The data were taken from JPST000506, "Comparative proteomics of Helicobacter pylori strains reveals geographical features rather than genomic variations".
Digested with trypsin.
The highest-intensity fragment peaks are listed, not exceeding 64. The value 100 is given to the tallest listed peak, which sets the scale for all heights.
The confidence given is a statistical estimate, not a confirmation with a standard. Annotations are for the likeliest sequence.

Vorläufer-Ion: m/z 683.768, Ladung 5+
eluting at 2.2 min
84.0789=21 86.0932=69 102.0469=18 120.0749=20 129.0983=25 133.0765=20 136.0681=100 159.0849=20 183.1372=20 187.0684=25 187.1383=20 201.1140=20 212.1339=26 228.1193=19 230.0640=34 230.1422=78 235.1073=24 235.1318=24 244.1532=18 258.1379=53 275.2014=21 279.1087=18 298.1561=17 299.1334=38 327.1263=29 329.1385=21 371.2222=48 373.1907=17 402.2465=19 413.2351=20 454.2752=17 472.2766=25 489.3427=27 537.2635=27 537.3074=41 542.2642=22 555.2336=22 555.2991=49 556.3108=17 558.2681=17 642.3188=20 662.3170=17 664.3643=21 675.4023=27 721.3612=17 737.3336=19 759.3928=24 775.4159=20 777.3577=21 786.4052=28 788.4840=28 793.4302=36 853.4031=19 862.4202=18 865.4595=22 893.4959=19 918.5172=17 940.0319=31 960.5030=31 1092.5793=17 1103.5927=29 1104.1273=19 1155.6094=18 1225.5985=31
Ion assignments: b3 371.2222, b4 472.2766, y4 489.3427, y6 675.4023, y7 788.4840, y17++ 940.0319
Rank 1: (cam)-SLITTPIYYVNDVPHIGHAYTTLIADTLKK, 0.35
Measured neutral mass: 3413.804 Da